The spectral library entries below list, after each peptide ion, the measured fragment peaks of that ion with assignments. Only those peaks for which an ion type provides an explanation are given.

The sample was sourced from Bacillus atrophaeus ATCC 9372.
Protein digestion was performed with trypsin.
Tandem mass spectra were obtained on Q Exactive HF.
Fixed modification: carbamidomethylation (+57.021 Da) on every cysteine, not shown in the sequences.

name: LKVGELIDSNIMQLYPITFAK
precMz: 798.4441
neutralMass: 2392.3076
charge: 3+
Mz: [183.148, 197.127, 201.123, 202.082, 203.066, 211.142, 215.139, 218.149, 229.118, 242.186, 243.132, 260.107, 312.191, 338.703, 365.216, 399.220, 414.232, 430.193, 434.758, 466.267, 527.317, 532.300, 535.290, 640.405, 676.402, 839.461, 868.512, 952.546, 1063.568, 1069.588, 1080.599, 1182.669, 1211.639, 1313.710]
abundance: [5.8, 6.8, 21.5, 5.9, 8.8, 5.7, 7.4, 6.5, 9.1, 8.8, 6.7, 13.7, 10.2, 9.6, 10.7, 8.0, 6.7, 8.3, 6.8, 21.8, 26.0, 7.3, 7.3, 12.4, 100.0, 70.6, 12.8, 34.2, 21.5, 42.9, 33.1, 27.4, 25.9, 12.6]
annotation: ["PI-CO internal", "IT-H2O internal", "y2-NH3", "SN internal", "DS internal", "PI internal", "IT internal", "y2", "ID internal", "b2", "EL internal", "MQ internal", "b6-NH3++", "y6++", "y3", "VGEL internal", "KVGE internal", "IDSN internal", "b8++", "y4", "b5", "y9-NH3++", "b10++", "b6", "y6", "y7", "b8", "y8", "y9-NH3", "b10", "y9", "b11", "y10", "b12"]
Confidence: firm

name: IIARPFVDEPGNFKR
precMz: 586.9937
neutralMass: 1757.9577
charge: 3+
Mz: [175.119, 199.180, 227.175, 303.214, 359.703, 415.219, 450.282, 454.315, 564.323, 604.321, 621.346, 698.435, 701.369, 718.399, 731.388, 757.893, 758.385, 766.901, 769.507, 797.500, 814.932, 823.445, 823.943, 829.431, 847.441, 912.527, 945.444, 1013.574, 1041.572, 1305.649]
abundance: [24.7, 51.6, 13.5, 4.6, 71.3, 17.1, 4.9, 6.5, 7.8, 5.6, 32.1, 19.4, 5.4, 100.0, 5.6, 7.0, 6.7, 62.8, 4.8, 9.7, 7.8, 33.7, 40.2, 6.4, 19.1, 66.5, 4.5, 9.9, 34.6, 7.6]
annotation: ["y1", "a2", "b2", "y2", "y6++", "y7-H2O++", "y3", "b4", "y4", "y5-NH3", "y5", "b6", "y6-NH3", "y6", "y12++", "y13-H2O++", "y13-NH3++", "y13++", "a7", "b7", "y14-NH3++", "y14++", "y14++ isotope", "y7-H2O", "y7", "b8", "y8-NH3", "a9", "b9", "y11"]
Confidence: firm